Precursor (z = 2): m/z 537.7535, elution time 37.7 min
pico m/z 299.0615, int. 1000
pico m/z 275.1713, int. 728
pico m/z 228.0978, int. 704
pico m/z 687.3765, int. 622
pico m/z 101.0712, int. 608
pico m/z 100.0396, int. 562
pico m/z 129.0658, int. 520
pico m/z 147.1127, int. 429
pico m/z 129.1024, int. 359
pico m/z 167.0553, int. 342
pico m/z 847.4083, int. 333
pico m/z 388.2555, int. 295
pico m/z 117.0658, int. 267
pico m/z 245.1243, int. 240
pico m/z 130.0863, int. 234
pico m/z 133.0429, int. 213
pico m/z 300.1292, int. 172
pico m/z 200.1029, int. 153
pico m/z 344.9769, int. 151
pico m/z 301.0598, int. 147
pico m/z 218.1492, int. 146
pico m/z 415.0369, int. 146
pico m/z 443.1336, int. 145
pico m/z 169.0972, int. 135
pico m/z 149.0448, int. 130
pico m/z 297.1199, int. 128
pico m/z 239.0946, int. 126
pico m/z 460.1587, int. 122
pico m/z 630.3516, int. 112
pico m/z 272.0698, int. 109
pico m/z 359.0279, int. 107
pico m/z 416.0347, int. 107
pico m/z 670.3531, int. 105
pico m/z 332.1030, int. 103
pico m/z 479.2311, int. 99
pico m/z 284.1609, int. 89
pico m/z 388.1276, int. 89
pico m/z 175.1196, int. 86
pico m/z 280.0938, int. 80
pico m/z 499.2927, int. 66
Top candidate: [Acetyl]-GQC[Carbamidomethyl]GNQIGAK, secure, 99%
Mods: acetylation on the N-terminus and carbamidomethylation on C3
Formula: C42H71N15O16S
Explained intensity: 64%
Bond coverage: 8 of 9
Peaks accounted for:
mz,ion
275.1713,y3+
228.0978,b2+
687.3765,y7+
101.0712,immonium Q
100.0396,b1+
129.0658,int(GA)
147.1127,y1+
129.1024,y1-H2O+
847.4083,y8+
388.2555,y4+
130.0863,y1-NH3+
133.0429,immonium C(cam)
300.1292,int(GNQ)
200.1029,a2+
218.1492,y2+
460.1587,int(QC[Carbamidomethyl]GN)
630.3516,y6+
670.3531,y7-NH3+
332.1030,int(C[Carbamidomethyl]GN)
388.1276,b3+

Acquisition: The sample originates from Homo sapiens. Conditions of this sample: run type: fraction series; material: post-mortem brain tissue; clinical group: dementia; fraction: ERLIC fraction 09. Fragmentation by HCD.